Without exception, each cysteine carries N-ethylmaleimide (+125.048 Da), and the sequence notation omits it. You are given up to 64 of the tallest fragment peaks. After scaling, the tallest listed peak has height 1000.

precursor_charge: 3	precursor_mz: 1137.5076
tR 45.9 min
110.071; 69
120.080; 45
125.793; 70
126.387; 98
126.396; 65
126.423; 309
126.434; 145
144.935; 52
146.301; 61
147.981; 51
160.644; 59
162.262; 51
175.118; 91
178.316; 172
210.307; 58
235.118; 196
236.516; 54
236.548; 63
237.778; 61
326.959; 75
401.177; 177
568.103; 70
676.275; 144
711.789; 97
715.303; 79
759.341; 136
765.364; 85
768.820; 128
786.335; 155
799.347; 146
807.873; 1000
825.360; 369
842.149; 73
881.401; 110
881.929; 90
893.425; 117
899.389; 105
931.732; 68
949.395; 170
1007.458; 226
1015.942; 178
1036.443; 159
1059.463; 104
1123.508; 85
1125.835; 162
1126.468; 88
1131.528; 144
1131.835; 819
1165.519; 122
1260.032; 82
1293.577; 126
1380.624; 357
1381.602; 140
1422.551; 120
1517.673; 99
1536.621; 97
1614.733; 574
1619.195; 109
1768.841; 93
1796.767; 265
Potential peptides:
1) REDEGGAAYSGSNGANLFPHSQSANGAGSGGFGQR, 0.99
Chemical formula: C140H208N48O53
Mass error: -1.4 ppm
Explained intensity: 71%
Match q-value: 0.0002
Explained peaks:
y17^2	807.873
precursor-NH3^3	1131.835
y17	1614.733
b17^2	825.360
y15	1380.624
b18	1796.767
y11	1007.458
internal PH	235.118
b20^2	1015.942
b3	401.177
b9	949.395
b10	1036.443
b8	786.335
y17-NH3^2	799.347
b14^2	676.275
y16^2	759.341
b16^2	768.820
y14	1293.577
y13	1165.519
y10	893.425
y18^2	881.401
y34-NH3^2	1619.195
b21^2	1059.463
y16	1517.673
b15^2	711.789
b16	1536.621
y1	175.118
b22^2	1123.508
y8	765.364
b7	715.303
imm H	110.071
imm F	120.080

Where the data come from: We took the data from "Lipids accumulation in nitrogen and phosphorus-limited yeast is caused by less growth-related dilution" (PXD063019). Species listed for the study: Yarrowia lipolytica and Rhodotorula toruloides. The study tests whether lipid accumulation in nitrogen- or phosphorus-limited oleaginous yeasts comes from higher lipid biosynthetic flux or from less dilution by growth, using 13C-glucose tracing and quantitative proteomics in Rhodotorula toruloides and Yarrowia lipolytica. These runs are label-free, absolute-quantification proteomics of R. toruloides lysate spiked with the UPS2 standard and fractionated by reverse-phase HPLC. Sample details: strain: IFO0880; material: cells; method: label-free data-dependent acquisition, Orbitrap Fusion Lumos. Cleavage enzyme: trypsin. The fragments were produced by HCD.